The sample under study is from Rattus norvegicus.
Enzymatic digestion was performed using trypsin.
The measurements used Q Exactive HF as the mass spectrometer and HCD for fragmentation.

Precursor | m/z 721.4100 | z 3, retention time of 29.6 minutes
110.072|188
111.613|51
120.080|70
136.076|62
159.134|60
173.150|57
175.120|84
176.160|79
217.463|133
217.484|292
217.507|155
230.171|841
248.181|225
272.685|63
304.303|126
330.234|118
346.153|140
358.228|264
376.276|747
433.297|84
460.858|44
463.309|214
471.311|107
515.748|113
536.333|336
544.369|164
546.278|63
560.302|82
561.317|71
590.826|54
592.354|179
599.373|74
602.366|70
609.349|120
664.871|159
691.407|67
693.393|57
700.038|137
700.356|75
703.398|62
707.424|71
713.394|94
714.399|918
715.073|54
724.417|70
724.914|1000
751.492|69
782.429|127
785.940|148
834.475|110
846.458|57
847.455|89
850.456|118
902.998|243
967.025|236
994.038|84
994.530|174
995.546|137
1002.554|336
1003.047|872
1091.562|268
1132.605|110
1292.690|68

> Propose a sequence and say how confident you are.
1. [+229.1629]-QLQDK[+229.1629]PC[+57.0215]LEESK[+229.1629] (prob. 0.99)

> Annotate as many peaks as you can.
{"whole tag": 230.17, "a1": 330.23, "b1": 358.23, "y1": 376.28, "y2": 463.31, "b2": 471.31, "b5²⁺": 536.33, "y7²⁺": 546.28, "y3": 592.35, "b3": 599.37, "b7²⁺": 664.87, "b4": 714.40, "y8²⁺": 724.91, "y9²⁺": 782.43, "b9²⁺": 785.94, "y5": 834.48, "y10²⁺": 846.46, "b10²⁺": 850.46, "y11²⁺": 903.00, "y7": 1091.56}

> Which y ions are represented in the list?
y1, y2, y3, y5, y7, y8, y9, y10 and y11.